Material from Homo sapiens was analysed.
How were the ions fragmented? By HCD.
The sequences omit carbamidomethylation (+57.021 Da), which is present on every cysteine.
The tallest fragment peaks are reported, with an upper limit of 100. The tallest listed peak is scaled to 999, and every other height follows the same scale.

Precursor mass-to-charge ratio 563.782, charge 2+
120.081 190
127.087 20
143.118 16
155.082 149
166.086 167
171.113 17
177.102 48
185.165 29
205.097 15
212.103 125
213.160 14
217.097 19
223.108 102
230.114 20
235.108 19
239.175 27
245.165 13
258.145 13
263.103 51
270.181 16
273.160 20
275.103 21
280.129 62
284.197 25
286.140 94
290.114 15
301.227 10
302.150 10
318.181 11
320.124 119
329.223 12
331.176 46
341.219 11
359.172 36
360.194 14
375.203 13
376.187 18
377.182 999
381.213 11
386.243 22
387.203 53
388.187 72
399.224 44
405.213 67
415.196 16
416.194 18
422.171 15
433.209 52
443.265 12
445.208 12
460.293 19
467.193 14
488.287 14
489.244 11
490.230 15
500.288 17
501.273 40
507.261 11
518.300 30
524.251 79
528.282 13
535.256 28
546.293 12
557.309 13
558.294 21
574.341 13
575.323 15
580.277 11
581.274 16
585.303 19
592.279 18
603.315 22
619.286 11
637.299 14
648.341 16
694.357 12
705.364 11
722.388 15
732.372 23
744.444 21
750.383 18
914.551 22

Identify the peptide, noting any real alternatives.
- FDGLLGFPGGF (near certain)

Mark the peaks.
{"166.086": "y_1", "223.108": "y_2", "280.129": "y_3", "377.182": "y_4", "524.251": "y_5", "581.274": "y_6", "694.357": "y_7", "263.103": "b_2", "320.124": "b_3", "433.209": "b_4", "546.293": "b_5", "603.315": "b_6", "750.383": "b_7", "205.097": "y_2-H2O", "359.172": "y_4-H2O", "415.196": "b_4-H2O", "528.282": "b_5-H2O", "585.303": "b_6-H2O", "732.372": "b_7-H2O", "235.108": "a_2", "405.213": "a_4", "518.300": "a_5", "575.323": "a_6", "722.388": "a_7", "127.087": "internal PG-CO", "143.118": "internal GL-CO", "155.082": "internal PG", "171.113": "internal GL", "212.103": "internal PGG", "284.197": "internal GLL", "286.140": "internal DGL", "302.150": "internal GFP", "318.181": "internal LGF", "341.219": "internal GLLG", "399.224": "internal DGLL", "120.081": "imm. F"}

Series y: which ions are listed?
y1, y2, y3, y4, y5, y6 and y7.

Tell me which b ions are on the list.
b2, b3, b4, b5, b6 and b7.

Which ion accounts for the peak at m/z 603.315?
The peak at m/z 603.315 belongs to b_6, i.e. the first 6 residues (FDGLLG), charge 1+.